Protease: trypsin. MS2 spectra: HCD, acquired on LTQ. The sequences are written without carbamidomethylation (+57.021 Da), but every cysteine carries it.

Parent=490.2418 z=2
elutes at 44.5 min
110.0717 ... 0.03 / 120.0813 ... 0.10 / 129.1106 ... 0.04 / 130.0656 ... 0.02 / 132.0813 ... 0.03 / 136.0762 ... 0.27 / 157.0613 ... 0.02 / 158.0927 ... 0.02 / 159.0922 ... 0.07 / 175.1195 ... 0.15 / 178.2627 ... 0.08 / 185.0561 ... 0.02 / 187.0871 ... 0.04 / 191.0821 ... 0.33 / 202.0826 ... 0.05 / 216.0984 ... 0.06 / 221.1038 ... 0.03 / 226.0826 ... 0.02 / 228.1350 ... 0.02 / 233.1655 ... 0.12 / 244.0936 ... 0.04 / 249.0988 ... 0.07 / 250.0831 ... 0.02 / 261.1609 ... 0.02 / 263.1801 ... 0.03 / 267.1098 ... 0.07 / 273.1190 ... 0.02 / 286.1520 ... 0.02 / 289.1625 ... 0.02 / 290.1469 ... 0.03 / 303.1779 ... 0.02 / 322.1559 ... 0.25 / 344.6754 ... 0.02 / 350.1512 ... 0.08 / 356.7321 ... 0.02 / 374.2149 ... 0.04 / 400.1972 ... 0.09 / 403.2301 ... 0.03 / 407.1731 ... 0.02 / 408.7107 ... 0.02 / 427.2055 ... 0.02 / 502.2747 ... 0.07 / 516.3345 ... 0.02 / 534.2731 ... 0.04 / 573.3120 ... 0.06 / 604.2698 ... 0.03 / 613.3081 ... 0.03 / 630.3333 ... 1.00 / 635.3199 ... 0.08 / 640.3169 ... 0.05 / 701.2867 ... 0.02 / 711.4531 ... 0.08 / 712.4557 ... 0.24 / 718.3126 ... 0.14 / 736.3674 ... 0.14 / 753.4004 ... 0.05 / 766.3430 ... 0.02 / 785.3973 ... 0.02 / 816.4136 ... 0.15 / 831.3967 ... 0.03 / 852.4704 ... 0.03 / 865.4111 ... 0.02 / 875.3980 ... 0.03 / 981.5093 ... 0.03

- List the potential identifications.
  1. YWGAQAQR 99%

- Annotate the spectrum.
  * 136.0762 = imm(Y)
* 158.0927 = y(1)-NH3+
* 159.0922 = imm(W)
* 175.1195 = y(1)+
* 286.1520 = y(2)-NH3+
* 303.1779 = y(2)+
* 322.1559 = a(2)+
* 350.1512 = b(2)+
* 374.2149 = y(3)+
* 400.1972 = y(7)-NH3++
* 407.1731 = b(3)+
* 408.7107 = y(7)++
* 502.2747 = y(4)+
* 573.3120 = y(5)+
* 613.3081 = y(6)-NH3+
* 630.3333 = y(6)+
* 816.4136 = y(7)+

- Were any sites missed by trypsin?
  No missed cleavages.

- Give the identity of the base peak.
  m/z 630.3333 is y(6)+: the last 6 residues (GAQAQR), charge 1+.